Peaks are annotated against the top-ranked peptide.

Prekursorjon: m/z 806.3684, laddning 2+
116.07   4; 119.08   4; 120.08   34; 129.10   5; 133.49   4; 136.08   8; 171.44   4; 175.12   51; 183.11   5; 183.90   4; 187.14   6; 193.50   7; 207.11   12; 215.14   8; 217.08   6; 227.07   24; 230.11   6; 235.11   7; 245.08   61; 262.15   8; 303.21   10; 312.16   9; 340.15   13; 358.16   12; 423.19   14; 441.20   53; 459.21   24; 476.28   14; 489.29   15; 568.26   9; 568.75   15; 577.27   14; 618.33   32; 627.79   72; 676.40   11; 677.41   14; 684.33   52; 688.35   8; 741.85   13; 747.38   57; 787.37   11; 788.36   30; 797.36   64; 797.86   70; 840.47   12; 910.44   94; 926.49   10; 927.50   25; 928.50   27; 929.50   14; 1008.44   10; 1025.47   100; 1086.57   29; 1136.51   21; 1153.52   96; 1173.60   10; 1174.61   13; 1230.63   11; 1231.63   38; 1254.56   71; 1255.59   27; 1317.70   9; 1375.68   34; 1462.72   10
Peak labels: {"Y immonium": 136.08, "y1": 175.12, "internal LT-CO": 187.14, "internal LT": 215.14, "a2": 217.08, "b2-H2O": 227.07, "internal TQ": 230.11, "b2": 245.08, "y2": 303.21, "b3-H2O": 340.15, "b3": 358.16, "b4-H2O": 441.20, "b4": 459.21, "y3": 489.29, "y8-H2O 2+": 568.26, "y8-NH3 2+": 568.75, "y8 2+": 577.27, "y4": 618.33, "y9 2+": 627.79, "y10 2+": 684.33, "y11 2+": 741.85, "y5": 747.38, "precursor-H2O 2+": 797.36, "precursor-NH3 2+": 797.86, "y6": 910.44, "y7-NH3": 1008.44, "y7": 1025.47, "y8-NH3": 1136.51, "y8": 1153.52, "y9": 1254.56}
Interpretation: EDLTQDYEEWKR (confidence 99%)
Modified residues: none; Error: +0.6 ppm; Bond coverage: 11 of 11; Protein: Origin recognition complex subunit 6 (ORC6, Q9Y5N6); Residues: 226-237; Observed mass: 1610.722 Da; Residues whose order the peaks leave open: none

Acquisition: The sample was obtained from Homo sapiens. Spectra were acquired by HCD fragmentation.